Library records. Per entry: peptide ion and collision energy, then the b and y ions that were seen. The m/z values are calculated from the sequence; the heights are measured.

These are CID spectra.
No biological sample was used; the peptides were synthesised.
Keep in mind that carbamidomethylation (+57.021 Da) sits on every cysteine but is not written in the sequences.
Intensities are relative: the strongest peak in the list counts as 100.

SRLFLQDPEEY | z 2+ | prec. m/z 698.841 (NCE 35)
> 244.140 2 "b2"
> 311.124 2 "y2"
> 357.224 3 "b3"
> 504.293 11 "b4"
> 537.219 32 "y4"
> 543.783 6 "b9^2"
> 608.304 100 "b10^2"
> 617.377 16 "b5"
> 652.246 29 "y5"
> 745.436 40 "b6"
> 780.305 10 "y6"
> 860.462 48 "b7"
> 893.389 9 "y7"
> 957.515 1 "b8"
> 1040.457 3 "y8"
> 1086.558 16 "b9"
> 1153.541 4 "y9"
> 1215.600 9 "b10"

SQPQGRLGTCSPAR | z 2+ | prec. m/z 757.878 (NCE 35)
> 216.098 2 "b2"
> 343.209 8 "y3"
> 412.722 2 "b8^2"
> 430.241 9 "y4"
> 498.231 2 "b5"
> 509.267 1 "y9^2"
> 537.777 6 "y10^2"
> 543.261 1 "b10^2"
> 586.777 19 "b11^2"
> 590.271 9 "y5"
> 601.807 2 "y11^2"
> 635.304 3 "b12^2"
> 650.333 51 "y12^2"
> 654.332 20 "b6"
> 670.822 2 "b13^2"
> 691.319 8 "y6"
> 714.362 14 "y13^2"
> 748.341 100 "y7"
> 767.416 1 "b7"
> 824.437 3 "b8"
> 861.425 36 "y8"
> 925.485 2 "b9"
> 1074.547 2 "y10"
> 1085.516 6 "b10"
> 1172.548 12 "b11"
> 1299.659 2 "y12"
> 1340.638 23 "b13"

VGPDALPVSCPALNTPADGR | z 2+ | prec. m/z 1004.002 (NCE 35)
> 347.167 1 "y3"
> 369.177 2 "b4"
> 440.214 2 "b5"
> 515.257 9 "y5"
> 553.298 18 "b6"
> 616.305 6 "y6"
> 650.351 1 "b7"
> 727.856 8 "y14^2"
> 730.348 8 "y7"
> 749.419 5 "b8"
> 784.398 4 "y15^2"
> 819.917 1 "y16^2"
> 836.451 2 "b9"
> 843.432 5 "y8"
> 925.957 13 "y18^2"
> 954.468 3 "y19^2"
> 1011.522 16 "y10"
> 1164.572 2 "b12"
> 1171.552 9 "y11"
> 1258.584 17 "y12"
> 1277.656 5 "b13"
> 1357.653 2 "y13"
> 1391.699 4 "b14"
> 1454.706 100 "y14"
> 1492.746 5 "b15"
> 1567.790 5 "y15"
> 1638.827 2 "y16"
> 1775.863 3 "b18"

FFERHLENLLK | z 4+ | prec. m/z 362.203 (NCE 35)
> 130.602 5 "y2^2"
> 147.113 6 "y1"
> 187.144 5 "y3^2"
> 244.166 2 "y4^2"
> 260.197 27 "y2"
> 277.482 2 "b6^3"
> 295.144 3 "b2"
> 320.496 17 "b7^3"
> 341.542 3 "y8^3"
> 373.281 6 "y3"
> 384.556 9 "y9^3"
> 396.205 1 "b9^3"
> 415.719 3 "b6^2"
> 424.187 1 "b3"
> 433.758 37 "y7^2"
> 480.240 6 "b7^2"
> 487.324 8 "y4"
> 511.809 3 "y8^2"
> 537.262 100 "b8^2"
> 576.330 1 "y9^2"
> 580.288 3 "b4"
> 593.804 14 "b9^2"

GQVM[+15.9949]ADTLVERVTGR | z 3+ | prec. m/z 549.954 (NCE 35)
> 186.087 7 "b2"
> 285.156 4 "b3"
> 408.738 2 "y7^2"
> 432.191 2 "b4"
> 503.228 1 "b5"
> 515.804 6 "y9^2"
> 573.317 6 "y10^2"
> 608.803 15 "b11^2"
> 682.354 35 "y12^2"
> 731.888 100 "y13^2"

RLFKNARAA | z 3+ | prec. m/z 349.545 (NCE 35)
> 161.092 2 "y2"
> 209.134 1 "b3^2"
> 251.640 14 "y5^2"
> 270.192 17 "b2"
> 273.182 11 "b4^2"
> 315.688 8 "y6^2"
> 317.193 13 "y3"
> 330.203 18 "b5^2"
> 365.722 1 "b6^2"
> 388.230 61 "y4"
> 389.222 31 "y7^2"
> 417.261 83 "b3"
> 443.772 4 "b7^2"
> 445.764 4 "y8^2"
> 479.291 3 "b8^2"
> 502.273 100 "y5"
> 545.356 50 "b4"
> 630.368 2 "y6"

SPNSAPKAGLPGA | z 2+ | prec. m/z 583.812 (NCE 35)
> 185.092 2 "b2"
> 244.129 48 "y3"
> 299.135 2 "b3"
> 357.213 1 "y4"
> 386.167 6 "b4"
> 457.204 38 "b5"
> 462.251 2 "b10^2"
> 485.272 3 "y6"
> 491.769 5 "y11^2"
> 510.777 4 "b11^2"
> 539.288 12 "b12^2"
> 540.296 14 "y12^2"
> 554.257 3 "b6"
> 613.367 1 "y7"
> 682.352 2 "b7"
> 710.420 100 "y8"
> 753.389 4 "b8"
> 781.457 15 "y9"
> 810.410 4 "b9"
> 868.489 11 "y10"
> 923.495 97 "b10"
> 982.532 6 "y11"

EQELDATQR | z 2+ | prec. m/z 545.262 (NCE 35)
> 175.119 5 "y1"
> 258.108 3 "b2"
> 303.178 21 "y2"
> 352.190 4 "y6^2"
> 387.151 3 "b3"
> 404.225 47 "y3"
> 416.712 5 "y7^2"
> 475.262 46 "y4"
> 500.235 2 "b4"
> 590.289 100 "y5"
> 615.262 1 "b5"
> 686.299 4 "b6"
> 703.373 25 "y6"
> 787.347 1 "b7"
> 832.416 19 "y7"

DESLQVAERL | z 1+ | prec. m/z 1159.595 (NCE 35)
> 573.251 1 "b5"
> 587.351 1 "y5"
> 672.320 2 "b6"
> 715.410 2 "y6"
> 743.357 2 "b7"
> 828.494 3 "y7"
> 872.400 1 "b8"
> 915.526 41 "y8"
> 1028.501 13 "b9"
> 1044.568 100 "y9"

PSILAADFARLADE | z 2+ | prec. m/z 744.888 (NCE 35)
> 298.176 20 "b3"
> 334.124 12 "y3"
> 411.260 19 "b4"
> 447.209 2 "y4"
> 482.297 18 "b5"
> 521.788 5 "b10^2"
> 539.762 2 "y10^2"
> 578.330 25 "b11^2"
> 596.304 4 "y11^2"
> 603.310 2 "y5"
> 613.848 5 "b12^2"
> 652.846 8 "y12^2"
> 668.361 5 "b7"
> 671.362 6 "b13^2"
> 674.347 62 "y6"
> 696.362 6 "y13^2"
> 815.430 12 "b8"
> 821.415 2 "y7"
> 1007.479 79 "y9"
> 1042.568 2 "b10"
> 1078.516 100 "y10"
> 1155.652 71 "b11"
> 1191.600 44 "y11"
> 1304.684 14 "y12"
> 1391.717 5 "y13"

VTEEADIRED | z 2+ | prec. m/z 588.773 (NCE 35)
> 201.123 40 "b2"
> 263.087 10 "y2"
> 330.166 7 "b3"
> 359.672 13 "y6^2"
> 419.188 63 "y3"
> 457.733 13 "b8^2"
> 459.209 17 "b4"
> 488.715 27 "y8^2"
> 522.254 100 "b9^2"
> 530.246 43 "b5"
> 532.273 73 "y4"
> 539.238 33 "y9^2"
> 645.273 20 "b6"
> 647.299 47 "y5"
> 718.337 40 "y6"
> 758.357 30 "b7"
> 847.379 33 "y7"
> 914.458 40 "b8"
> 976.422 50 "y8"
> 1043.500 3 "b9"
> 1077.469 3 "y9"

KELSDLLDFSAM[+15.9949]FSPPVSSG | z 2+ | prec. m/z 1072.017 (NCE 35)
> 371.229 2 "b3"
> 446.225 5 "y5"
> 458.261 1 "b4"
> 543.277 100 "y6"
> 573.288 4 "b5"
> 574.795 2 "b10^2"
> 630.309 18 "y7"
> 686.372 7 "b6"
> 777.378 6 "y8"
> 799.456 24 "b7"
> 800.882 10 "b14^2"
> 849.408 3 "b15^2"
> 897.935 3 "b16^2"
> 914.483 27 "b8"
> 924.413 10 "y9"
> 947.469 16 "b17^2"
> 990.985 4 "b18^2"
> 995.450 9 "y10"
> 1034.501 11 "b19^2"
> 1061.551 22 "b9"
> 1082.482 3 "y11"
> 1148.583 14 "b10"
> 1219.620 13 "b11"
> 1229.551 12 "y12"
> 1344.578 11 "y13"
> 1366.656 11 "b12"
> 1457.662 4 "y14"
> 1513.724 20 "b13"
> 1570.746 2 "y15"
> 1600.756 69 "b14"
> 1697.809 2 "b15"
> 1772.805 1 "y17"

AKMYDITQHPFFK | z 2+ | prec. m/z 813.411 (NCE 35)
> 294.181 13 "y2"
> 331.180 9 "b3"
> 441.250 11 "y3"
> 452.737 2 "y7^2"
> 476.234 2 "b8^2"
> 494.243 11 "b4"
> 509.279 3 "y8^2"
> 538.302 100 "y4"
> 544.763 2 "b9^2"
> 566.793 8 "y9^2"
> 593.290 3 "b10^2"
> 609.270 31 "b5"
> 648.325 8 "y10^2"
> 666.824 8 "b11^2"
> 675.361 35 "y5"
> 713.845 78 "y11^2"
> 722.354 26 "b6"
> 740.358 49 "b12^2"
> 777.892 12 "y12^2"
> 803.420 13 "y6"
> 823.402 4 "b7"
> 904.468 62 "y7"
> 951.460 26 "b8"
> 1017.552 53 "y8"
> 1088.519 91 "b9"
> 1132.579 39 "y9"
> 1185.572 4 "b10"
> 1295.642 39 "y10"
> 1332.641 12 "b11"
> 1426.682 21 "y11"
> 1479.709 4 "b12"

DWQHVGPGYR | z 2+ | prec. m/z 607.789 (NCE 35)
> 175.119 1 "y1"
> 302.114 6 "b2"
> 338.182 1 "y2"
> 393.206 10 "y7^2"
> 395.204 1 "y3"
> 430.172 3 "b3"
> 439.201 1 "b8^2"
> 457.236 4 "y8^2"
> 492.257 18 "y4"
> 549.278 100 "y5"
> 550.275 47 "y9^2"
> 567.231 23 "b4"
> 648.346 41 "y6"
> 666.299 39 "b5"
> 723.321 9 "b6"
> 785.405 47 "y7"
> 913.464 7 "y8"
> 1040.458 4 "b9"